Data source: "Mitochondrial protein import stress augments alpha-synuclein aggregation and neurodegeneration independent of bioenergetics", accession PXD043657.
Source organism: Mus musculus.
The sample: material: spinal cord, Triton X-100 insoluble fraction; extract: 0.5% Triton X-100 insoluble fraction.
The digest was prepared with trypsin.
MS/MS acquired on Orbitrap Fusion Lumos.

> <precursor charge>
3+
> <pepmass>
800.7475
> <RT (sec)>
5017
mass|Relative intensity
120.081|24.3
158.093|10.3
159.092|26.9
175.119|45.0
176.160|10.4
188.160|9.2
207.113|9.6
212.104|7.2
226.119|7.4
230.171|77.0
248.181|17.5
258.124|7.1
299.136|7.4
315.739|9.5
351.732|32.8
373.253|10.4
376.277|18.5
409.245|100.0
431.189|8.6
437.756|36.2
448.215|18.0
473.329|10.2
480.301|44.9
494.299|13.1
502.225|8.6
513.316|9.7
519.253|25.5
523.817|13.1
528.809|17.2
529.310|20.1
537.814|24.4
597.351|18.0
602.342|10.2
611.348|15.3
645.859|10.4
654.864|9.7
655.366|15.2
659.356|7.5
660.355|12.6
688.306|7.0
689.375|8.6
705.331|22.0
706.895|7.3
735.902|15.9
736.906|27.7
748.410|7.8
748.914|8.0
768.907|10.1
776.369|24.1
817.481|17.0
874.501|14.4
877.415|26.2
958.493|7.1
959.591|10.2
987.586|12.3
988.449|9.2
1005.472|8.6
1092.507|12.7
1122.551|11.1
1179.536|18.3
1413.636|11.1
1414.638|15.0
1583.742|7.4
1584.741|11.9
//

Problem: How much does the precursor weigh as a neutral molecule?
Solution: 2399.221 Da; that is (m/z − 1.00728) times 3.

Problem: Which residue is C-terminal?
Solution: R, arginine.

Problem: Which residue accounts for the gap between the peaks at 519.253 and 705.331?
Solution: The match is tryptophan (W): gap 186.078, residue mass 186.079.

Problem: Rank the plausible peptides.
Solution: [TMT6plex]-K[TMT6plex]DDGISFSSQTAWAGSER (near certain, 99%)

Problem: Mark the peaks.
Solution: {"120.081": "immonium F", "158.093": "y(1)-NH3", "159.092": "immonium W", "175.119": "y(1)", "230.171": "tag ion", "258.124": "AW internal", "351.732": "b(2)^2+", "409.245": "b(3)^2+", "431.189": "y(4)-NH3", "437.756": "b(4)^2+", "448.215": "y(4)", "494.299": "b(5)^2+", "502.225": "y(5)-NH3", "519.253": "y(5)", "528.809": "b(6)-H2O^2+", "529.310": "b(6)-H2O^2+ iso1", "537.814": "b(6)^2+", "602.342": "b(7)-H2O^2+", "611.348": "b(7)^2+", "645.859": "b(8)-H2O^2+", "654.864": "b(8)^2+", "655.366": "b(8)^2+ iso1", "688.306": "y(6)-NH3", "689.375": "b(9)-H2O^2+", "705.331": "y(6)", "776.369": "y(7)", "817.481": "b(3)", "874.501": "b(4)", "877.415": "y(8)", "959.591": "a(5)", "987.586": "b(5)", "988.449": "y(9)-NH3", "1005.472": "y(9)", "1092.507": "y(10)", "1179.536": "y(11)", "1413.636": "y(13)", "1414.638": "y(13) iso1", "1583.742": "y(15)", "1584.741": "y(15) iso1"}